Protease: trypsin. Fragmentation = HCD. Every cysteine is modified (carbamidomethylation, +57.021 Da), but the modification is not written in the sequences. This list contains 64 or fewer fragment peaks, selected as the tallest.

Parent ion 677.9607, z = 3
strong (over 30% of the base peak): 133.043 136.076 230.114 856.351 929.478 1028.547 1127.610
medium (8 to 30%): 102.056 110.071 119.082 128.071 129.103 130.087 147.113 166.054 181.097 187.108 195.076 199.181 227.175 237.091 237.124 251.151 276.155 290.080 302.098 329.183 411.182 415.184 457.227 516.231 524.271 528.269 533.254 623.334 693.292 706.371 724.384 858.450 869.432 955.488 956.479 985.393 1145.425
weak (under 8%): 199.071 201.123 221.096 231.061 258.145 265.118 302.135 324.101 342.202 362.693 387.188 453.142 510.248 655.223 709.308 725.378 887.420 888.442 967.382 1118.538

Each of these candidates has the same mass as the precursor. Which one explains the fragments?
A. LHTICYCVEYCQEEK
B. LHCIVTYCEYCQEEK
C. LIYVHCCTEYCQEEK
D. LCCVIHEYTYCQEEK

The answer is B. The b and y ions that match come to 7 for A, 13 for B, 7 for C and 5 for D.

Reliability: 0.99
Interpreted peaks: 102.056 Imm-E, 110.071 Imm-H, 129.103 y_1-H2O, 130.087 y_1-NH3, 133.043 Imm-C(cam), 136.076 Imm-Y, 147.113 y_1, 201.123 internal-VT, 237.124 internal-TY-CO, 251.151 b_2, 258.145 y_2-H2O, 265.118 internal-TY, 276.155 y_2, 290.080 internal-CE, 324.101 internal-YC, 362.693 b_6(2+), 387.188 y_3-H2O, 411.182 b_3, 453.142 internal-YCE, 510.248 internal-HCIV, 516.231 y_4-NH3, 524.271 b_4, 533.254 y_4, 623.334 b_5, 693.292 y_5, 706.371 b_6-H2O, 724.384 b_6, 856.351 y_6, 869.432 b_7-H2O, 967.382 y_7-H2O, 985.393 y_7, 1145.425 y_8
Probably mixed in: TQVVAGTNYYIK, charge 2, m/z 678.86; its peaks: 230.114 b_2, 329.183 b_3, 929.478 y_8, 1028.547 y_9, 1127.610 y_10